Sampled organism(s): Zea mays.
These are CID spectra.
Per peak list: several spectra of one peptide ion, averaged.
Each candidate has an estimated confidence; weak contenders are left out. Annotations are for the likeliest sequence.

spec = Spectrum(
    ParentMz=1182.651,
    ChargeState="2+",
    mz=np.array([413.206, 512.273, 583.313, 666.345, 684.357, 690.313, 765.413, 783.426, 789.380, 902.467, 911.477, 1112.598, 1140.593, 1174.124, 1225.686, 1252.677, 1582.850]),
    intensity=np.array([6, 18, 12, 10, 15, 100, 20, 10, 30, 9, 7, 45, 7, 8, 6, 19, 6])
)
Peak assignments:
* 413.206 = b(6)
* 512.273 = b(7)
* 583.313 = b(8)
* 666.345 = b(9)-H2O
* 684.357 = b(9)
* 690.313 = y(6)
* 765.413 = b(10)-H2O
* 783.426 = b(10)
* 789.380 = y(7)
* 902.467 = y(8)
* 911.477 = b(11)
* 1112.598 = y(10)
* 1174.124 = precursor-NH3++
* 1225.686 = y(11)
* 1252.677 = b(14)
First choice: AAAAAGVATVQDLLPLLVPSAMER, 0.90
Modifications: none
Theoretical neutral mass: 2363.2883 Da
Backbone bonds with an ion: 11 of 23
Stretches of unproven order: A1-G6, D12-L13, P15-L16, P19-R24